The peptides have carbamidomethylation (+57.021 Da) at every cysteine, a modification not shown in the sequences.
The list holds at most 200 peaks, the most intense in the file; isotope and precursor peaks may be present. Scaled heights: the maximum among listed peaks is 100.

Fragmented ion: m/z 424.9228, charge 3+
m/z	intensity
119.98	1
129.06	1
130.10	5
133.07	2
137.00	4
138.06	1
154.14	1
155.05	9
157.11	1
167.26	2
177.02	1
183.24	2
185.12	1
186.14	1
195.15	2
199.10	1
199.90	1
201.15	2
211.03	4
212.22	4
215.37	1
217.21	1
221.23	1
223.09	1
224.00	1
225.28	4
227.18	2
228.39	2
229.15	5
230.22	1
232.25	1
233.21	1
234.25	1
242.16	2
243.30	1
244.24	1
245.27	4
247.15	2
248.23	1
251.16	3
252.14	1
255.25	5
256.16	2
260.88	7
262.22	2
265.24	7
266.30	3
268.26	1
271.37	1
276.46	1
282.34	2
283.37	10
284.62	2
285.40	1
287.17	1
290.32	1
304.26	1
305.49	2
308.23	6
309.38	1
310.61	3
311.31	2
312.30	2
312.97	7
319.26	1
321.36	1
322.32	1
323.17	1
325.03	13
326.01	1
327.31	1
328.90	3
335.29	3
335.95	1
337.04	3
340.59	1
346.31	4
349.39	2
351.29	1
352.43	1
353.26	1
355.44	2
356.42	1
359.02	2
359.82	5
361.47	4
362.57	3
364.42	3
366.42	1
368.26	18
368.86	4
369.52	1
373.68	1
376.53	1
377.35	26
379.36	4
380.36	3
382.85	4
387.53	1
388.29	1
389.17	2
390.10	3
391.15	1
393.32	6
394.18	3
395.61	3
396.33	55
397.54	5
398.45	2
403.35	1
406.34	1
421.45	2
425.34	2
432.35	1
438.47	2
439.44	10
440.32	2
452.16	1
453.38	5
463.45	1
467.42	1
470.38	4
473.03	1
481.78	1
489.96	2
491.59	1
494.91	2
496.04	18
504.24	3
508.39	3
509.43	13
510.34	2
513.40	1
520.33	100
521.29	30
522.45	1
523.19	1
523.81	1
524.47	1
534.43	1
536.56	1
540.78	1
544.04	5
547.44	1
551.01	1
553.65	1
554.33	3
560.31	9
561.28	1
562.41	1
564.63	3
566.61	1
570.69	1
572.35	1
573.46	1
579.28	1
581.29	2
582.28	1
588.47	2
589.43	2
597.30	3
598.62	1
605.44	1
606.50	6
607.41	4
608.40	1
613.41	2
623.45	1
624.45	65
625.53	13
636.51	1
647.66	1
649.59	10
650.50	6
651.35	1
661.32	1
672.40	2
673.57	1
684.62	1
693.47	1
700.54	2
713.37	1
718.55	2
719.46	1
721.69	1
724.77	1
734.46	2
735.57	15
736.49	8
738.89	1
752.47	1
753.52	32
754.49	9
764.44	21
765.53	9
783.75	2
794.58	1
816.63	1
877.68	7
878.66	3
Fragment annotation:
y(1) +K(+8): 155.05
y(2) +Q: 283.37
y(3) +L: 396.33
y(4) +L: 509.43
y(5) +D: 624.45
y(6) +E: 753.52
y(6)++: 377.35
b(2) +HL: 251.16
b(5) +LGV: 520.33
b(6)++ +E: 325.03
b(7) +D: 764.44
b(8)++ +L: 439.44
b(9)++ +L: 496.04
y(2)-H2O: 265.24
y(6)-H2O++: 368.26
b(3)-H2O: 346.31
y(4) iso1: 510.34
b(5) iso1: 521.29
y(5) iso1: 625.53
y(6) iso1: 754.49
b(7) iso1: 765.53
First choice: HLLGVEDLLQK(+8), 99%
Share of listed intensity explained: 56% | Bonds covered: 7 of 10 | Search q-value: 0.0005 | Organism: Mus musculus | Order taken from the database: H1-L2, L3-V5

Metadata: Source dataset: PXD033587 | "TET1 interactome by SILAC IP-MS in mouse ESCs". The sample originates from Mus musculus. Sample conditions: material: embryonic stem cells; silac mix: empty vector IP (light) vs Tet1 FLAG IP (heavy). The protease used was trypsin. Spectra were recorded on LTQ Orbitrap Velos using CID fragmentation. Fragment m/z values are accurate only to about 0.5.